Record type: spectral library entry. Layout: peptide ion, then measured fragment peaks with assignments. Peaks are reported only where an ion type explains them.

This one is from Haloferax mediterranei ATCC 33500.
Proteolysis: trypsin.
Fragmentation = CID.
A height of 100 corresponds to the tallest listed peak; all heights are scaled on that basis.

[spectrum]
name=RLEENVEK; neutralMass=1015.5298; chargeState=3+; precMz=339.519
m/e,RA,label
72.080,100,V immonium
84.044,64,E-H2O immonium
129.101,20,y1-H2O
242.197,41,a2
258.143,35,y2-H2O
270.193,46,b2
276.155,67,y2
371.235,10,a3
375.219,18,y3
399.236,61,b3
510.264,12,b4-H2O
642.319,10,b5
Reliability: high

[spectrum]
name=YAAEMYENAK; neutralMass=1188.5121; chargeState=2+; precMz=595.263
m/e,RA,label
136.075,100,Y immonium
207.110,53,a2
218.147,9,y2
235.106,67,b2
315.167,6,y3-NH3
586.749,8,prec-NH3++
587.251,10,prec-NH3++ M+1
624.300,26,y5
755.337,30,y6
884.381,19,y7
955.414,31,y8
1026.463,8,y9
Reliability: very high